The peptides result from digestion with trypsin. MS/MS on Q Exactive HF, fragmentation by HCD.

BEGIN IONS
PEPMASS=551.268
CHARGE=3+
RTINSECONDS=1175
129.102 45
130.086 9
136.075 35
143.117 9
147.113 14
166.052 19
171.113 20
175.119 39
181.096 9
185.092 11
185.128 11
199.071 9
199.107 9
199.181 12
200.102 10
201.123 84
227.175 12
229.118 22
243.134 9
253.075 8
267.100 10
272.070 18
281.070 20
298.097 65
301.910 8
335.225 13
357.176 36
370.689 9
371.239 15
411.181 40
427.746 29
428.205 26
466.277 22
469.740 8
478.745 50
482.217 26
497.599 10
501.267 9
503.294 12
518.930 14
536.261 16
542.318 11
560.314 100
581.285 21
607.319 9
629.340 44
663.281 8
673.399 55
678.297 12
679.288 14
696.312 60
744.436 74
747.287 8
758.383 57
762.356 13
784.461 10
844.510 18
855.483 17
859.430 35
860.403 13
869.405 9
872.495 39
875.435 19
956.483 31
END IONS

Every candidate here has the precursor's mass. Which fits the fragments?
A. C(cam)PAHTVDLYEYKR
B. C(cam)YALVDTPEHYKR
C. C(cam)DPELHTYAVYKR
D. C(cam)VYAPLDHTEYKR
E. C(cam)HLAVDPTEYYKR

E, that is, C(cam)HLAVDPTEYYKR. Matching b and y ions: 3 for A, 3 for B, 2 for C, 2 for D and 13 for E.

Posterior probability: 0.99
Assignments:
* 175.119 = y1 +R
* 466.277 = y3 +YK
* 629.340 = y4 +Y
* 758.383 = y5 +E
* 859.430 = y6 +T
* 956.483 = y7 +P
* 478.745 = y7²⁺
* 536.261 = y8²⁺ +D
* 298.097 = b2 +C(cam)H
* 411.181 = b3 +L
* 482.217 = b4 +A
* 581.285 = b5 +V
* 696.312 = b6 +D
* 370.689 = y5-H2O²⁺
* 469.740 = y7-H2O²⁺
* 678.297 = b6-H2O
* 136.075 = Imm-Y